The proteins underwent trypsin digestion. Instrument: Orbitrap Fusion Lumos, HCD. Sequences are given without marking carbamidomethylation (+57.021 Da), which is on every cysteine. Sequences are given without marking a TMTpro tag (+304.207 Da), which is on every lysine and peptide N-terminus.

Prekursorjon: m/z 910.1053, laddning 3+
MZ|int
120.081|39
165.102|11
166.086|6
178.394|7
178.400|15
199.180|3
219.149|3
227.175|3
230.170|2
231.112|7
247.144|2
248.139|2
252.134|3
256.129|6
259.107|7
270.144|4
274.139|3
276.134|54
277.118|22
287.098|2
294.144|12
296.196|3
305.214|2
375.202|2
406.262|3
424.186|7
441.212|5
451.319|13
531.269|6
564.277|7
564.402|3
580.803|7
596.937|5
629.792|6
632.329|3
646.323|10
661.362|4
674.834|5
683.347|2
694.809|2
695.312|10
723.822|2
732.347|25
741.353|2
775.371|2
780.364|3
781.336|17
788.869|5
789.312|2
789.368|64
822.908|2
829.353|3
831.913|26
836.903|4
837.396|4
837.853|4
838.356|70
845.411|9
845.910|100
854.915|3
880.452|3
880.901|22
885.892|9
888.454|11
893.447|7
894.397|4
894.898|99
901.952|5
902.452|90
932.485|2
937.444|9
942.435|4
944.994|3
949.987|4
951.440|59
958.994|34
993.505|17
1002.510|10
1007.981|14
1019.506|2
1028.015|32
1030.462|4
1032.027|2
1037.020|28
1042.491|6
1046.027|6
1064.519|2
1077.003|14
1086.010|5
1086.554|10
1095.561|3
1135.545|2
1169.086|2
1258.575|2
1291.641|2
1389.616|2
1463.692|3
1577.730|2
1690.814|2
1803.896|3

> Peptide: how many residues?
Number of residues: 20.

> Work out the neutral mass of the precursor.
Applying (m/z − 1.00728) × 3 yields 2727.294 Da.

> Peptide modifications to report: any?
Yes. Present: phosphorylation on S3.

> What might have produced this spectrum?
TWS(+79.97)RDEVMGDNLLLSSVFQF, 98%

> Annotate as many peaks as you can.
120.081 -> imm F, 166.086 -> y1, 199.180 -> int(LL-CO), 219.149 -> int(VF-CO), 227.175 -> int(LL), 247.144 -> int(VF), 256.129 -> int(SSV-H2O), 274.139 -> int(SSV), 276.134 -> y2-H2O, 277.118 -> y2-NH3, 287.098 -> int(GDN), 294.144 -> y2, 305.214 -> tag ion, 375.202 -> int(VFQ), 406.262 -> b1, 424.186 -> y3-NH3, 441.212 -> y3, 531.269 -> b6-H3PO4^2, 580.803 -> b7-H3PO4^2, 629.792 -> b7^2, 646.323 -> b8-H3PO4^2, 661.362 -> b3-H3PO4, 674.834 -> b9-H3PO4^2, 695.312 -> b8^2, 723.822 -> b9^2, 732.347 -> b10-H3PO4^2, 781.336 -> b10^2, 789.368 -> b11-H3PO4^2, 829.353 -> b11-H2O^2, 838.356 -> b11^2, 845.910 -> b12-H3PO4^2, 885.892 -> b12-H2O^2, 894.898 -> b12^2, 902.452 -> b13-H3PO4^2, 932.485 -> b5-H3PO4, 942.435 -> b13-H2O^2, 951.440 -> b13^2, 958.994 -> b14-H3PO4^2, 1002.510 -> b15-H3PO4^2, 1007.981 -> b14^2, 1030.462 -> b5, 1042.491 -> b15-H2O^2, 1046.027 -> b16-H3PO4^2, 1086.010 -> b16-H2O^2, 1095.561 -> b17-H3PO4^2, 1135.545 -> b17-H2O^2, 1169.086 -> b18-H3PO4^2, 1258.575 -> b7, 1291.641 -> b8-H3PO4, 1389.616 -> b8, 1463.692 -> b10-H3PO4, 1577.730 -> b11-H3PO4, 1690.814 -> b12-H3PO4, 1803.896 -> b13-H3PO4

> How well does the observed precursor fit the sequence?
Computed m/z 910.1053, giving 0.0 ppm error.

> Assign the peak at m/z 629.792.
The ion b7^2 accounts for m/z 629.792: the first 7 residues (TWSRDEV), charge 2+.